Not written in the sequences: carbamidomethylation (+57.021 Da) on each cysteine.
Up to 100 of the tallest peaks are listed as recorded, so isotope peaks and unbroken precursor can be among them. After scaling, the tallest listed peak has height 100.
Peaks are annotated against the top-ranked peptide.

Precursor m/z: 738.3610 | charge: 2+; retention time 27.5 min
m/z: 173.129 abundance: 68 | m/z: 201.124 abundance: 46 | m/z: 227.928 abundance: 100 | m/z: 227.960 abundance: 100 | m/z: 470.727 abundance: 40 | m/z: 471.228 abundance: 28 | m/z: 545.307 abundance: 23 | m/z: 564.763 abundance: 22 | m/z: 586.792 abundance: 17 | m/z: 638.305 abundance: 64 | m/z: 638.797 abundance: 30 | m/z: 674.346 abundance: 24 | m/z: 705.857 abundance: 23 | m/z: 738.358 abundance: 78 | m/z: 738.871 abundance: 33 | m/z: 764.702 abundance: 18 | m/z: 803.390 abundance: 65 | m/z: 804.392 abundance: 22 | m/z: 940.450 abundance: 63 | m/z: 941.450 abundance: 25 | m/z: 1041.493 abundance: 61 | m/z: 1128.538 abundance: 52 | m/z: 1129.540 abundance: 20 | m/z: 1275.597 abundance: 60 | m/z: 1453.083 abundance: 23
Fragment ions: {"545.307": "y_4", "674.346": "y_5 +E", "803.390": "y_6 +E", "940.450": "y_7 +H", "470.727": "y_7 2+", "1041.493": "y_8 +T", "1128.538": "y_9 +S", "564.763": "y_9 2+", "1275.597": "y_10 +F", "638.305": "y_10 2+", "201.124": "b_2 +TV", "173.129": "a_2", "738.358": "parent 2+", "471.228": "y_7 2+ 13C", "804.392": "y_6 13C", "941.450": "y_7 13C", "1129.540": "y_9 13C"}
Proposed sequence: TVFSTHEEEQLR
Probability: 99%
Elemental formula: C63H98N18O23; Theoretical neutral mass: 1474.7052 Da; Precursor error: +1.5 ppm; Bond coverage: 7 of 11; Precursor neutral mass: 1474.707 Da

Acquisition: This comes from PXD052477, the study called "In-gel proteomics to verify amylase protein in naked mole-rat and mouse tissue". Species in the dataset: Mus musculus and Heterocephalus glaber. The study asks how naked mole-rat hearts handle glycogen under anoxia and whether amylase protein is present in naked mole-rat and mouse organs. Heart, liver and brain homogenates from both species were separated by SDS-PAGE, and bands in the expected amylase size ranges were excised and analysed by proteomics to verify amylase. Experimental condition: extract: in-gel tryptic digest. The proteins were cleaved with trypsin. Peptides were fragmented with HCD and the spectra were recorded on Orbitrap Exploris 480.